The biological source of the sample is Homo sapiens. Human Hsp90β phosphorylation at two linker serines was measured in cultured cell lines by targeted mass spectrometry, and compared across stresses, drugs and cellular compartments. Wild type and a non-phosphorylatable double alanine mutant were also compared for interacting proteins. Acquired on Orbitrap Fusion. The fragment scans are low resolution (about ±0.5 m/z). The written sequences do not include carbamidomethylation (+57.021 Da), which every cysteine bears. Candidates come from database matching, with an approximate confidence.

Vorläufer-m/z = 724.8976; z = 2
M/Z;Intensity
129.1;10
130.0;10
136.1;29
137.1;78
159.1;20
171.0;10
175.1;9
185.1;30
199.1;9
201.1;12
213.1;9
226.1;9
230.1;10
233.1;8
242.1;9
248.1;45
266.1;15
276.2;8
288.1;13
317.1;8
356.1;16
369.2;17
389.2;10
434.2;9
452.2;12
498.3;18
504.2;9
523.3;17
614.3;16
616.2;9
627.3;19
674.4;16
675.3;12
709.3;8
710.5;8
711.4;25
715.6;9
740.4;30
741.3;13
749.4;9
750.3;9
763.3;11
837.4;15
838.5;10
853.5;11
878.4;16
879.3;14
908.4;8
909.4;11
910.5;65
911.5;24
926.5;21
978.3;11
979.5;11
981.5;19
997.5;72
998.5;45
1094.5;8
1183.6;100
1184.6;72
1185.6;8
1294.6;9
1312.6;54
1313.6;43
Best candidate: K[+8.0142]EWSGLLEELAR[+10.0083]
Estimated probability: 99%
Chemical formula: C52[13C]12H103N11[15N]6O20
Error: +1.1 ppm
From protein: ATP-dependent 6-phosphofructokinase, platelet type (PFKP, Q01813)
Location: 139-150
Neutral mass: 1447.781 Da
Interpreted peaks: imm W (159.1), y1 (185.1), b2-H2O (248.1), b2 (266.1), y3 (369.2), b3-H2O (434.2), b3 (452.2), y4 (498.3), y5 (627.3), b6 (709.3), y6 (740.4), y6 iso1 (741.3), y7 (853.5), y8 (910.5), y8 iso1 (911.5), y9 (997.5), y9 iso1 (998.5), y10 (1183.6), y10 iso1 (1184.6), y11-H2O (1294.6), y11 (1312.6), y11 iso1 (1313.6)